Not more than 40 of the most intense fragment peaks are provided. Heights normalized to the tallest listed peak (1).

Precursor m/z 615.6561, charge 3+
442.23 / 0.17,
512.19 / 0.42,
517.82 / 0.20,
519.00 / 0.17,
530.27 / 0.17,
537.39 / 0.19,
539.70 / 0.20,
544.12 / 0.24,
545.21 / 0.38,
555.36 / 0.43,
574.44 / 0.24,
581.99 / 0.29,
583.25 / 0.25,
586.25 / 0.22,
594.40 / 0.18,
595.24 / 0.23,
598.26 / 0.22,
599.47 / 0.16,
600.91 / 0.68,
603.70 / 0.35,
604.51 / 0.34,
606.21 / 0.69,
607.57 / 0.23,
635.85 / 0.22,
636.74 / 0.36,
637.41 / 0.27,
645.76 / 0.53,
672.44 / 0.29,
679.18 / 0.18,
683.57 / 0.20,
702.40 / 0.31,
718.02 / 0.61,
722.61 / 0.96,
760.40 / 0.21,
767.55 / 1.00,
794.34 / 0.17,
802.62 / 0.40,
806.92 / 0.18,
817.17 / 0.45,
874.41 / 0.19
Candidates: {"LKTVIQQC(cam)NDDEILR": "very high, 99%"}
Mods: carbamidomethylation on C8
Formula: C77H133N23O27S
Calculated mass: 1843.9462 Da
Error: +0.1 ppm
From protein: Integrin alpha-2 (Itga2, Q62469)
Observed mass: 1843.946 Da
Identified fragments:
- b4, 442.23
- y8^2+, 517.82
- y4, 530.27
- b5-H2O, 537.39
- b5, 555.36
- y9^2+, 581.99
- b10^2+, 600.91
- y10^2+, 645.76
- b6, 683.57
- y11^2+, 702.40
- y6, 760.40
- y13^2+, 802.62
- y7, 874.41

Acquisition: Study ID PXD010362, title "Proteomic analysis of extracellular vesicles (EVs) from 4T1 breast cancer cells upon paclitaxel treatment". Sample organism: Mus musculus. Conditions of this sample: strain: 4T1; material: extracellular vesicles; treatment: paclitaxel; time: 72 h; medium: EV-depleted medium with 5% FBS. For these measurements the instrument was LTQ Orbitrap Elite. Fragments were measured at unit resolution, so match them within 0.5 m/z.